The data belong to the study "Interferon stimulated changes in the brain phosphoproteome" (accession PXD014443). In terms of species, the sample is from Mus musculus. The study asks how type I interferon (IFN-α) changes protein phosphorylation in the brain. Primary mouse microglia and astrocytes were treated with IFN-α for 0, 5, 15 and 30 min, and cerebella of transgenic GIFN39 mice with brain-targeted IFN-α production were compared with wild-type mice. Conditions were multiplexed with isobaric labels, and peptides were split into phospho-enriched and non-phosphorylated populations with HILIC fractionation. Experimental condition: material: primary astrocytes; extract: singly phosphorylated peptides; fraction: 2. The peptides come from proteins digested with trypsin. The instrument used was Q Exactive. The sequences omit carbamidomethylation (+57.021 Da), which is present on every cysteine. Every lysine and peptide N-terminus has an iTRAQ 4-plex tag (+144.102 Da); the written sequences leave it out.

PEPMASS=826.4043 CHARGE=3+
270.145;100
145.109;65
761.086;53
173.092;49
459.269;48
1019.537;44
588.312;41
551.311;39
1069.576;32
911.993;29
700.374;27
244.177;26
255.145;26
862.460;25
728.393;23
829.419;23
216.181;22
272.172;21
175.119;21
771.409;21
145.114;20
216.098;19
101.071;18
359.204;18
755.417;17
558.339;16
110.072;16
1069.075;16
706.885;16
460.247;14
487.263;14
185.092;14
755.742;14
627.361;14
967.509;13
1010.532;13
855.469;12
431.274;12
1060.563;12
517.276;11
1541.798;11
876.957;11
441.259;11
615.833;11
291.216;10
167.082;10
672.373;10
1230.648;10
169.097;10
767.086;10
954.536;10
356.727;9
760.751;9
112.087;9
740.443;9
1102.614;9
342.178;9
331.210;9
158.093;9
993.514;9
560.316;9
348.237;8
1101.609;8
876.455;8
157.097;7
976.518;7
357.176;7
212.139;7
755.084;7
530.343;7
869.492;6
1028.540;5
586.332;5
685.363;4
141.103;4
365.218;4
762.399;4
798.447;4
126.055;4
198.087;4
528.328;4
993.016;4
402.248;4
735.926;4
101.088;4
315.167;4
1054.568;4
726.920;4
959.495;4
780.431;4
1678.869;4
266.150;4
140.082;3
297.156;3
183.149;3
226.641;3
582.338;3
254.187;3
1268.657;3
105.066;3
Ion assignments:
m/z 101.071: immonium Q
m/z 112.087: immonium R-17
m/z 145.109: cleaved tag
m/z 158.093: y1-17
m/z 175.119: y1
m/z 216.181: a1
m/z 244.177: b1
m/z 255.145: y2-17
m/z 272.172: y2
m/z 297.156: int SQV-18
m/z 315.167: int SQV
m/z 331.210: b2
m/z 342.178: y3-17
m/z 359.204: y3
m/z 431.274: a3
m/z 441.259: b3-18
m/z 459.269: b3
m/z 487.263: y4
m/z 530.343: a4
m/z 551.311: y8(2+)
m/z 558.339: b4
m/z 586.332: y5
m/z 615.833: y9(2+)
m/z 627.361: b5-98
m/z 672.373: y10(2+)
m/z 700.374: y6
m/z 706.885: y11-98(2+)
m/z 740.443: b6-98
m/z 771.409: y12-98(2+)
m/z 829.419: y7
m/z 869.492: b7-98
m/z 1101.609: y8
m/z 1102.614: y8 M+1
m/z 1230.648: y9
m/z 1541.798: y12-98
Candidate sequences:
1. VSQVS(+79.97)LES(+79.97)LEKENVQSPR, 0.99
PTMs: phosphorylation on S5 and phosphorylation on S8 | Elemental formula: C93[13C]6H171N27[15N]2O40P2 | Mass error: +2.2 ppm | Explained intensity: 41% | Organism: Mus musculus | Neutral mass: 2476.191 Da